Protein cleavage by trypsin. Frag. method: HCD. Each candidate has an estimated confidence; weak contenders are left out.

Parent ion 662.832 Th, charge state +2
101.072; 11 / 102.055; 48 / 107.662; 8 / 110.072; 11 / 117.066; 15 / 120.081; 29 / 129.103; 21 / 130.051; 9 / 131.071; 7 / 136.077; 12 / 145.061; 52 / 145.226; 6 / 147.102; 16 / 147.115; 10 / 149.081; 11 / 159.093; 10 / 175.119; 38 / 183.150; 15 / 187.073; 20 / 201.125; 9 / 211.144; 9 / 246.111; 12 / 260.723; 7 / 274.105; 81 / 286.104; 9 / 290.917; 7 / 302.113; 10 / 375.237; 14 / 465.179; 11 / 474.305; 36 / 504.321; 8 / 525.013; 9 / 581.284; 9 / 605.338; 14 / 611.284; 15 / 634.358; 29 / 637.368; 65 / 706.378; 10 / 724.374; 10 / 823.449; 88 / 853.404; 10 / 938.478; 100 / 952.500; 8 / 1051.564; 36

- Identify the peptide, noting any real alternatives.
  SGELDWYVSLR, probability 0.99

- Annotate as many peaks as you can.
  175.119: y1
375.237: y3
474.305: y4
637.368: y5
823.449: y6
938.478: y7
1051.564: y8
145.061: b2
274.105: b3
117.066: a2
246.111: a3
187.073: GE internal
201.125: SL internal
302.113: DW internal
465.179: DWY internal
102.055: imm E
136.077: imm Y
159.093: imm W

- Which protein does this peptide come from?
  Asparagine--tRNA ligase, mitochondrial (SLM5, P25345), residues 439 to 449.

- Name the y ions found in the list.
  y1, y3, y4, y5, y6, y7 and y8.